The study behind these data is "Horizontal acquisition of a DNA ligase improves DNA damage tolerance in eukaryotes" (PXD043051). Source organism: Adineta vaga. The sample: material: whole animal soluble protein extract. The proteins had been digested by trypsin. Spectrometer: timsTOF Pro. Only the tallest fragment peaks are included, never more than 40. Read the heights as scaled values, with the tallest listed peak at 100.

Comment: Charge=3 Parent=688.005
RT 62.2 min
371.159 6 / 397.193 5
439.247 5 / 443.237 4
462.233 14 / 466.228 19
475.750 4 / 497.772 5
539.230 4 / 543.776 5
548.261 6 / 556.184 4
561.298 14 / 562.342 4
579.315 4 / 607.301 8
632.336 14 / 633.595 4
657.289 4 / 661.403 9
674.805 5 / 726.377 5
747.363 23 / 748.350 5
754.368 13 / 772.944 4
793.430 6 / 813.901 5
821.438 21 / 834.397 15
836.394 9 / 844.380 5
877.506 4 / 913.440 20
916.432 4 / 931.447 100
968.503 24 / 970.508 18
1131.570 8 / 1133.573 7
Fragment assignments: 462.233 y4 | 561.298 y5 +V | 632.336 y6 +A | 747.363 y7 +D | 834.397 y8 +S | 931.447 y9 +P | 466.228 y9++ | 821.438 b7 | 968.503 b8 +F | 1131.570 b9 +Y | 913.440 y9-H2O | 475.750 b8-H2O++ | 371.159 int. PSDA
Top candidate: TVPHIVC[Propionamide]FYPSDAVSAER (doubtful)
Measured neutral mass: 2060.993 Da